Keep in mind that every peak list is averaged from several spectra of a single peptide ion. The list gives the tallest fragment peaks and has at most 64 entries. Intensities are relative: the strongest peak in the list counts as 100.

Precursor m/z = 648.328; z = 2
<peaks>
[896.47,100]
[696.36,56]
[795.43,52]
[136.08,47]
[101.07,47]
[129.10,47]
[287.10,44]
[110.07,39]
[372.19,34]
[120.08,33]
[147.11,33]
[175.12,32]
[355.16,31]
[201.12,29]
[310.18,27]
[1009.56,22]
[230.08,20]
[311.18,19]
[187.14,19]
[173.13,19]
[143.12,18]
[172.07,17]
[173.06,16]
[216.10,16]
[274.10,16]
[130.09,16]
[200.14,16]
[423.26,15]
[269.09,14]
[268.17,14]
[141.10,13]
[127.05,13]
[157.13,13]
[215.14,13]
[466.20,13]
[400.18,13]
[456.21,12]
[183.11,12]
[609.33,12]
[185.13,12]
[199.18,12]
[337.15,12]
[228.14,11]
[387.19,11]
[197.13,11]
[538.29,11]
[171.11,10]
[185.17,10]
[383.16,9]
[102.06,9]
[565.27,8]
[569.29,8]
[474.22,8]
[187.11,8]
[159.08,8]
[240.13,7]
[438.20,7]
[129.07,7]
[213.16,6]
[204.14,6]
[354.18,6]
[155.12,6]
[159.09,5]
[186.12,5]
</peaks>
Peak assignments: y1 (147.11), y2 (310.18), y3 (423.26), y4 (538.29), y5 (609.33), y6 (696.36), y7 (795.43), y8 (896.47), y9 (1009.56), b2 (173.06), b3 (287.10), b4 (400.18), y1-H2O (129.10), y1-NH3 (130.09), b3-H2O (269.09), b4-NH3 (383.16), a4 (372.19), int. SAD (274.10), int. SADL (387.19), Y immonium (136.08)
Top candidate: GN(deam)NLTVSADLYK
Match confidence: 0.85
Also possible: GNN(deam)LTVSADLYK (prob. 0.10)
Bond coverage: 10 of 11
Protein match: Protein YdgH (ydgH, P76177)
Protein positions: 303-314
Species: Escherichia coli
Order taken from the database: G1-N2

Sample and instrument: Source organism: Escherichia coli. Ions fragmented via HCD.